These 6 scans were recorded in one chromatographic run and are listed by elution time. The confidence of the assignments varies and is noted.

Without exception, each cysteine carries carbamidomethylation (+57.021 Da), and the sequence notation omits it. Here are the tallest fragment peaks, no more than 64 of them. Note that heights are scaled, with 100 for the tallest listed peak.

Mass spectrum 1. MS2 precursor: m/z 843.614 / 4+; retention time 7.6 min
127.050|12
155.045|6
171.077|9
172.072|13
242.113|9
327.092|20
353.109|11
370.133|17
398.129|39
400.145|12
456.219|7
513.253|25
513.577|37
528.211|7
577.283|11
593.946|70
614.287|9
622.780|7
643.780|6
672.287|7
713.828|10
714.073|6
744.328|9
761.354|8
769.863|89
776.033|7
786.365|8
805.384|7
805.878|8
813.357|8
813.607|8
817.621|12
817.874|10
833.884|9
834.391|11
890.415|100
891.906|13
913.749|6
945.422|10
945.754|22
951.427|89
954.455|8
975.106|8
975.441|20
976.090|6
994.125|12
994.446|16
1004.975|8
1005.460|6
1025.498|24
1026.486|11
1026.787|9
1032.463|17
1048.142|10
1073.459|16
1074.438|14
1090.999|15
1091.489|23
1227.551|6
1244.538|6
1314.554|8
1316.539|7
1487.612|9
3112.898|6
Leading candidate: unknown

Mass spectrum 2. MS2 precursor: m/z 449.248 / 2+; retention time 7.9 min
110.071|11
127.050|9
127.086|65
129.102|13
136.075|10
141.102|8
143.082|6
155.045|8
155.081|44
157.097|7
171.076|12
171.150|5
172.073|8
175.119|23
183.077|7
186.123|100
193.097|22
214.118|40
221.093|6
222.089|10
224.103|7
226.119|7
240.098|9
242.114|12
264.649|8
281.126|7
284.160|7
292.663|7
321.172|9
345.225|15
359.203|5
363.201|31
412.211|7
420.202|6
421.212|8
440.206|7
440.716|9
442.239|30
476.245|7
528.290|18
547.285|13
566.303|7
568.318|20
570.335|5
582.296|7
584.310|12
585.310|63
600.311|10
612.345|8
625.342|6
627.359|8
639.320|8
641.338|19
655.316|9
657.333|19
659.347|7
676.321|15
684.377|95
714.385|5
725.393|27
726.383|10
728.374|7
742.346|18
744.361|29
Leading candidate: none found

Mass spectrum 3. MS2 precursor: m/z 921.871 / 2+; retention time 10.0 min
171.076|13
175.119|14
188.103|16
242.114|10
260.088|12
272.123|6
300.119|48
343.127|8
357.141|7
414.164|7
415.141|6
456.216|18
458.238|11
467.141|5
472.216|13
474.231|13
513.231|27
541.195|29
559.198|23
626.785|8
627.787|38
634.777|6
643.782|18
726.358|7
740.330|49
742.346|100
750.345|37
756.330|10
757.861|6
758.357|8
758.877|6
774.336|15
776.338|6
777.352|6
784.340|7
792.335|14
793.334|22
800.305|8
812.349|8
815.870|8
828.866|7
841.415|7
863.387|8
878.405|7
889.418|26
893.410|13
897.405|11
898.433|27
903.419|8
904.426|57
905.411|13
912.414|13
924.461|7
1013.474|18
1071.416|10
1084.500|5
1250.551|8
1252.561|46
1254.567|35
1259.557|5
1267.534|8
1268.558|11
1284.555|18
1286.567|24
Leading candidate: no peptide assigned

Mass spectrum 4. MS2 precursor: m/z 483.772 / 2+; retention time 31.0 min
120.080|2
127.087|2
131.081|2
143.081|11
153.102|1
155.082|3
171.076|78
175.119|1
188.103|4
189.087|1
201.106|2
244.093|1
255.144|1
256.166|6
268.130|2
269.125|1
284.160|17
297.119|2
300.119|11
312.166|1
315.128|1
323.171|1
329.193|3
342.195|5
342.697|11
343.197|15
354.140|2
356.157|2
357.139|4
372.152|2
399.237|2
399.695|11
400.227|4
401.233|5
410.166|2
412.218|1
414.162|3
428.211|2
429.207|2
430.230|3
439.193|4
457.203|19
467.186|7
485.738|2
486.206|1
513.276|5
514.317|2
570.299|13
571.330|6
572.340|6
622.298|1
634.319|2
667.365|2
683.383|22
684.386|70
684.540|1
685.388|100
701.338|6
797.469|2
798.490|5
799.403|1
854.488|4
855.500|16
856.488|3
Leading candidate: no confident match

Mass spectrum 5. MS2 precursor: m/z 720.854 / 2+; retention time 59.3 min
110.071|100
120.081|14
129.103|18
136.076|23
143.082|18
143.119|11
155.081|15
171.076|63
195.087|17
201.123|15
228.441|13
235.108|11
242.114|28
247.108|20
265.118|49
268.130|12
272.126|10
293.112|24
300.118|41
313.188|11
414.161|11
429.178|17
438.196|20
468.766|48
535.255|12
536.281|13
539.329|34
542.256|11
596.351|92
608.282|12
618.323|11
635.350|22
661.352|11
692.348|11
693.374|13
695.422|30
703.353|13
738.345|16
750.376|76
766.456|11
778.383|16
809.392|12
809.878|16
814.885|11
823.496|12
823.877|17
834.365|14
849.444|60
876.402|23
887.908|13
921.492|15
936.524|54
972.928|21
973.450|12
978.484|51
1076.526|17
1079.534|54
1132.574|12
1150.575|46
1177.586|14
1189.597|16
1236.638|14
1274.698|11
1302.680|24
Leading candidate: none found

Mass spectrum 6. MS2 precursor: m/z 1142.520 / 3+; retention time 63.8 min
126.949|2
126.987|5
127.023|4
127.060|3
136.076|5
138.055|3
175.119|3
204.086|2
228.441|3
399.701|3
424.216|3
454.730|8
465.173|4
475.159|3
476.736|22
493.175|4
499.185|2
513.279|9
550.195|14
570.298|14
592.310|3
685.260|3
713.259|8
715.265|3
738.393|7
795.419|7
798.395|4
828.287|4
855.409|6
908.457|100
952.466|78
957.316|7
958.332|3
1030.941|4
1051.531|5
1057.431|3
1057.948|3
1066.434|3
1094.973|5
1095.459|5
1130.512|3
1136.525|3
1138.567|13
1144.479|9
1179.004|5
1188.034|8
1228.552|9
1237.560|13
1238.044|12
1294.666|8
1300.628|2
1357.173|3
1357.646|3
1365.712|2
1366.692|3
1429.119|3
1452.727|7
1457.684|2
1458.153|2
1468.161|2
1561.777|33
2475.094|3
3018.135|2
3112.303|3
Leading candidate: no reliable match

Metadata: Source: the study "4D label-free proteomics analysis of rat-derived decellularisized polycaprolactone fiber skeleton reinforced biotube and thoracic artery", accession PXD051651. The specimen is from Rattus norvegicus. The sample: material: decellularized polycaprolactone fiber reinforced biotube. Digestion of the proteins employed trypsin. Run on Orbitrap Fusion, fragmented with HCD.